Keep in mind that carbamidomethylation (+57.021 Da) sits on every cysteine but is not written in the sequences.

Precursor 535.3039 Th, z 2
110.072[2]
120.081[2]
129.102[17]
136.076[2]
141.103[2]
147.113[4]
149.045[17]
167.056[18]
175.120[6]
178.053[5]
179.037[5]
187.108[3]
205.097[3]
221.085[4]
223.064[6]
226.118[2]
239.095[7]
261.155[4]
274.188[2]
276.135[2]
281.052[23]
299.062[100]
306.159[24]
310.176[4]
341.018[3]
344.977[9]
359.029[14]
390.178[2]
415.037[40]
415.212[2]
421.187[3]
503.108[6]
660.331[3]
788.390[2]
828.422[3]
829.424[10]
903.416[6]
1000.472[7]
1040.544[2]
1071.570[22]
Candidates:
1. KLPAAAEQNK: 0.90
Molecular formula: C46H80N14O15 | Monoisotopic mass: 1068.5928 Da | Error: +0.5 ppm | Backbone bonds with an ion: 4 of 9 | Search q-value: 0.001 | From protein: Synaptotagmin-like protein 2 (Sytl2, Q99N50) | Neutral mass: 1068.593 Da | Stretches of unproven order: K1-L2, P3-A4, A5-Q8
Peak labels: 147.11 = y1; 261.16 = y2; 660.33 = y6; 828.42 = y8; 129.10 = y1-18

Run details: The sample material stems from Mus musculus. Sample conditions: material: testis; genotype: Dnali1 knockout; treatment: anti-DNALI1 immunoprecipitation; extract: anti-DNALI1 immunoprecipitate; method: Orbitrap Fusion HCD DDA. For digestion, trypsin was used. Fragment peaks have been charge-reduced to 1+ wherever their charge could be determined.